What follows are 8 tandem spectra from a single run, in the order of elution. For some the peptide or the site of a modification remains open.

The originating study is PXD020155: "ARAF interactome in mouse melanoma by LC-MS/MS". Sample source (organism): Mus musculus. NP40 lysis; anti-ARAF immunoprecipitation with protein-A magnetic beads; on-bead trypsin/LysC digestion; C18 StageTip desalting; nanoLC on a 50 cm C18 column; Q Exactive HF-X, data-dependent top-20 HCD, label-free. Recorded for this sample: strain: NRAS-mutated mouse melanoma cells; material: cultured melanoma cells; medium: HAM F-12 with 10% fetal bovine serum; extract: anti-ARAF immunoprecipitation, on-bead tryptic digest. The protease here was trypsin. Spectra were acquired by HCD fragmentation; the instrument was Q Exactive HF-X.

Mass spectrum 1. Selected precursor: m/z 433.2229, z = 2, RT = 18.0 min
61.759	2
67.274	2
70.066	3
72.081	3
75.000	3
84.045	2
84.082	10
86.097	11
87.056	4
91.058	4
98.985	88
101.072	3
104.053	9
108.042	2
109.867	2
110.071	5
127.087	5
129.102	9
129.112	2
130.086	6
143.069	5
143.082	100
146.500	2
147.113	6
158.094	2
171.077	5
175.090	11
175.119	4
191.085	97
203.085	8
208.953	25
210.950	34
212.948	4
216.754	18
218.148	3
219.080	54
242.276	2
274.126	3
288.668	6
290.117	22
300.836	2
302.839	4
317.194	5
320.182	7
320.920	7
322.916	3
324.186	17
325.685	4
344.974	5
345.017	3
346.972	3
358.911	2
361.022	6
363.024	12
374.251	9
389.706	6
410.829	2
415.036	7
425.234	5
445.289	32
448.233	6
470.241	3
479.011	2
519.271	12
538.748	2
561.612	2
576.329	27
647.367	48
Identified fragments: y1+ +K = 147.113, y3+ +AR = 374.251, y4+ +A = 445.289, y5+ +M = 576.329, y5++ = 288.668, y6+ +A = 647.367, y6++ = 324.186, y7++ +M = 389.706, b2+ +SM = 219.080, b3+ +A = 290.117, y1-H2O+ = 129.102, y1-NH3+ = 130.086, a2+ = 191.085, int(AA) = 143.082, int(MA-CO) = 175.090, int(MA) = 203.085, K-NH3 immonium = 84.082, M immonium = 104.053, R immonium = 129.112
Putative peptide: SMAMAARK
Certainty: 0.99
Runners-up: none in contention
Theoretical neutral mass: 864.4310 Da
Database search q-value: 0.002
Source protein: Myosin-9 (Myh9, Q8VDD5)
Species: Mus musculus
Neutral mass: 864.431 Da

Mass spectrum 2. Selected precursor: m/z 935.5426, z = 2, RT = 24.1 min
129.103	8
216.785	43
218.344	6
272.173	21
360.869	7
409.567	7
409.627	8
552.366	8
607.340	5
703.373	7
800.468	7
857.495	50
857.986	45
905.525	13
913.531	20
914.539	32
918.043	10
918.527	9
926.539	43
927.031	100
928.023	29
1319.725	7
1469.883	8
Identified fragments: y2+ +PR = 272.173, b5+ = 552.366, b15+ = 1469.883, b8-NH3+ = 800.468, p-H2O++ = 926.539, p-NH3++ = 927.031
Putative peptide: KPVARPAPAVPTGAREPR
Certainty: 0.60
Runners-up: none in contention
Neutral mass: 1869.071 Da

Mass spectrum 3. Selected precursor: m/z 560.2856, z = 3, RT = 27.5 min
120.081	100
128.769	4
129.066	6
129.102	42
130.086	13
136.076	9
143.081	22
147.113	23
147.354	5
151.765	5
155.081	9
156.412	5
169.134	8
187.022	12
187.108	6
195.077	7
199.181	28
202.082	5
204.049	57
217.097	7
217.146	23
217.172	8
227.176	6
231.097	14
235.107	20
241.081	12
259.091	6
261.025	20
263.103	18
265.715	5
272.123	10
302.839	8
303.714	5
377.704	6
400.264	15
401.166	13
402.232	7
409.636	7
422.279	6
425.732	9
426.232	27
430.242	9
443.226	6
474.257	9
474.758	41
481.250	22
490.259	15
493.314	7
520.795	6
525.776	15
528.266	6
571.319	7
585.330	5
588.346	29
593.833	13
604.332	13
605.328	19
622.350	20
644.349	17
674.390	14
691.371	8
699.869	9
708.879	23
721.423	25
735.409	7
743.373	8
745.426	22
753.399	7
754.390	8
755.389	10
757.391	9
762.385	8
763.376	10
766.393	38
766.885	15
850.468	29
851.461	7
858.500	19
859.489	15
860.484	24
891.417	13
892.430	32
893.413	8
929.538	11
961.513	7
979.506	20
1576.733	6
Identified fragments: y1+ +K = 147.113, y5+ = 674.390, y6+ +A = 745.426, y7+ +L = 858.500, y8+ +A = 929.538, y10++ +EQ = 593.833, y11++ +T = 644.349, y12++ +E = 708.879, y13++ +D = 766.393, b2+ +FD = 263.103, b13++ = 766.885, y1-H2O+ = 129.102, y1-NH3+ = 130.086, y9-NH3++ = 520.795, y12-H2O++ = 699.869, y13-H2O++ = 757.391, a2+ = 235.107, F immonium = 120.081
Putative peptide: FDETEQALANERKK
Certainty: 0.99
Runners-up: none in contention
Theoretical neutral mass: 1677.8322 Da
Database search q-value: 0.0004
Source protein: Probable ATP-dependent RNA helicase DDX46 (Ddx46, Q569Z5)
Species: Mus musculus
Neutral mass: 1677.835 Da

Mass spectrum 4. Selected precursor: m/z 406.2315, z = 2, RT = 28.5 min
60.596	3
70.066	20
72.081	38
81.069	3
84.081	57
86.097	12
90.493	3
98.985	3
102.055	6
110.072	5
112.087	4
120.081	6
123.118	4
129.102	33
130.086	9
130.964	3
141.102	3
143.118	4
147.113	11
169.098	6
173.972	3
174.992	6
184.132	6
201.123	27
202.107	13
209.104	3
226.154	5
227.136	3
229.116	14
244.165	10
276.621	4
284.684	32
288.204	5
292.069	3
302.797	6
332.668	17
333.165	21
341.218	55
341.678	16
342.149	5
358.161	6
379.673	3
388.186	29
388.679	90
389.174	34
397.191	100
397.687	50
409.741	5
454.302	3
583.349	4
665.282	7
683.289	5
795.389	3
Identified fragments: y1+ +K = 147.113, y2+ +P = 244.165, y3+ +P = 341.218, y4+ +L = 454.302, y5+ +E = 583.349, b2+ +VE = 229.116, b3+ +E = 358.161, y1-H2O+ = 129.102, y1-NH3+ = 130.086, y2-H2O+ = 226.154, y2-NH3+ = 227.136, a2+ = 201.123, P immonium = 70.066, V immonium = 72.081, K-NH3 immonium = 84.081, L/I immonium = 86.097, E immonium = 102.055
Putative peptide: VEELPPK
Certainty: 0.99
Runners-up: none in contention
Theoretical neutral mass: 810.4487 Da
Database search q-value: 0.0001
Neutral mass: 810.448 Da

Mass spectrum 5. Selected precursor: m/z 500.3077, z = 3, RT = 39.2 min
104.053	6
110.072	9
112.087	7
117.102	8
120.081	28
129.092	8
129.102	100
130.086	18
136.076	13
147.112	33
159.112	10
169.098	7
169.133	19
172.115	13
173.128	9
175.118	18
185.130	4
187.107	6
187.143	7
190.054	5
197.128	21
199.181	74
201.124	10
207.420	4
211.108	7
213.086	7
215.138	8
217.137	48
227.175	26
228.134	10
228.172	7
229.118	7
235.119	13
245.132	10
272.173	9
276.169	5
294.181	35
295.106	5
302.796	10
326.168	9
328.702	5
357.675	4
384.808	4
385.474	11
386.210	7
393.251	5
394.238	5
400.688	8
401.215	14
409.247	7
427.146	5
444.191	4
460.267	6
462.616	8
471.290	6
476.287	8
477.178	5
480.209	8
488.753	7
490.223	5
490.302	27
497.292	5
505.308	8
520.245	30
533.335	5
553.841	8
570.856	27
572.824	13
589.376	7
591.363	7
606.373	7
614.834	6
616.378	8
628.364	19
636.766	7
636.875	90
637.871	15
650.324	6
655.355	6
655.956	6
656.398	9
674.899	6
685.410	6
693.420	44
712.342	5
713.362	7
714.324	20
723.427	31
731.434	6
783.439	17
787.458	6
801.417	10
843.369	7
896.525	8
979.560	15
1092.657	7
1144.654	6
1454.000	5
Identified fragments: y1+ +K = 147.112, y2+ +F = 294.181, y3+ +V = 393.251, y3++ = 197.128, y4+ +P = 490.302, y6+ +QL = 731.434, y9+ +ERQ = 1144.654, y9++ = 572.824, y10++ +K = 636.875, y11++ +L = 693.420, y11+++ = 462.616, b2+ +LL = 227.175, b7+ = 896.525, b8++ +L = 505.308, b9++ +P = 553.841, y1-H2O+ = 129.102, y1-NH3+ = 130.086, y2-H2O+ = 276.169, y10-NH3++ = 628.364, b3-H2O++ = 169.133, a2+ = 199.181, R-NH3 immonium = 112.087, F immonium = 120.081
Putative peptide: LLKERQQLPVFK
Certainty: 0.99
Runners-up: none in contention
Theoretical neutral mass: 1497.9031 Da
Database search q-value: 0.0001
Source protein: ATP-dependent RNA helicase DHX29 (Dhx29, Q6PGC1)
Species: Mus musculus
Neutral mass: 1497.901 Da

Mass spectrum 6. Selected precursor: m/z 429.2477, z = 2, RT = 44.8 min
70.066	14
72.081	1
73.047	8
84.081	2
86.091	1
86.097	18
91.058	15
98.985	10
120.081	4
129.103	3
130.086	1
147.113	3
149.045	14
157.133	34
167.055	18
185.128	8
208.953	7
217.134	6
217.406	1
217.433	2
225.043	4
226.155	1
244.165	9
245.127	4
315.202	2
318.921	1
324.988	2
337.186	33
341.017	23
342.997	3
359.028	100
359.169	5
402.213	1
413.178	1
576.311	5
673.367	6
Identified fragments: y1+ +K = 147.113, y2+ +P = 244.165, y3+ +A = 315.202, y5+ +FN = 576.311, y6+ +P = 673.367, y6++ = 337.186, b2+ +AL = 185.128, y1-H2O+ = 129.103, y1-NH3+ = 130.086, y2-H2O+ = 226.155, a2+ = 157.133, int(PFN) = 359.169, P immonium = 70.066, K-NH3 immonium = 84.081, L/I immonium = 86.097, F immonium = 120.081
Putative peptide: ALPFNAPK
Certainty: 0.99
Runners-up: none in contention
Theoretical neutral mass: 856.4807 Da
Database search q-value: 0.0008
Source protein: Coiled-coil domain-containing protein 124 (Ccdc124, Q9D8X2)
Species: Mus musculus
Neutral mass: 856.481 Da

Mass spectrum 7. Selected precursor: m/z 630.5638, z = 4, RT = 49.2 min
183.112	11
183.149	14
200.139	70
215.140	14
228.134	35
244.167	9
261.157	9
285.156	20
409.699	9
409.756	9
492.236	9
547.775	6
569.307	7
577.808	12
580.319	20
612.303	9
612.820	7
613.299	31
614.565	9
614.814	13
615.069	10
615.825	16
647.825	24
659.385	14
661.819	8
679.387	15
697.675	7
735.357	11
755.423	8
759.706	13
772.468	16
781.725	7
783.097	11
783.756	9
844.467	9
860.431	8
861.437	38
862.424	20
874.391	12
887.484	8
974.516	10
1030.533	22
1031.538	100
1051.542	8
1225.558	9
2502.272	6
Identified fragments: y2+ +NK = 261.157, y5+ +IRE = 659.385, y6+ +I = 772.468, y7+ +D = 887.484, y10++ +PM(ox)Y = 647.825, y18+++ = 759.706, b7+ = 844.467, b10++ +HED = 613.299, b11++ +P = 661.819, b12++ +M(ox) = 735.357, b14++ +YD = 874.391, y10-CH4SO++ = 615.825, b6-H2O+ = 755.423, a2+ = 215.140, p-CH4SO++++ = 614.565, p-CH4SO++++ iso1 = 614.814, p-CH4SO++++ iso2 = 615.069
Putative peptide: LEQFRVAHEDPM(ox)YDIIRENK
Certainty: 0.90
Runners-up: none in contention
Theoretical neutral mass: 2518.2275 Da
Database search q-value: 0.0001
Source protein: Retinitis pigmentosa 9 protein homolog (rp9, P97762)
Species: Mus musculus
Neutral mass: 2518.226 Da

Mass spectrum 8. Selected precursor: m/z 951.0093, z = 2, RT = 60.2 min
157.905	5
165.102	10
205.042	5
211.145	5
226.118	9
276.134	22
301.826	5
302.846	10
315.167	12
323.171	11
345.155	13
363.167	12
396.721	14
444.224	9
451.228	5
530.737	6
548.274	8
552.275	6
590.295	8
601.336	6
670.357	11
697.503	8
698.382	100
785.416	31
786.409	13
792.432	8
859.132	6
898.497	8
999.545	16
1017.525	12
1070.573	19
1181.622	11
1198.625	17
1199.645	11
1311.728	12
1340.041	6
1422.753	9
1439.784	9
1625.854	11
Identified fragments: y5+ = 601.336, y6+ +P = 698.382, y7+ +S = 785.416, y8+ +L = 898.497, y9+ +T = 999.545, y10+ +A = 1070.573, y12+ +IQ = 1311.728, y13+ +Q = 1439.784, b2+ +FQ = 276.134, b3+ +S = 363.167, b5+ +VQ = 590.295, y11-NH3+ = 1181.622, y13-NH3+ = 1422.753, b3-H2O+ = 345.155, b4-H2O+ = 444.224, int(PQ) = 226.118, int(QSV) = 315.167, int(PPQ) = 323.171, int(PPQQ) = 451.228, int(PPQQT) = 552.275
Putative peptide: FQSVQIQATLSPPQQTK
Certainty: 0.99
Runners-up: none in contention
Theoretical neutral mass: 1900.0054 Da
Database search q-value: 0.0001
Source protein: ATP-dependent RNA helicase DHX29 (Dhx29, Q6PGC1)
Species: Mus musculus
Neutral mass: 1900.004 Da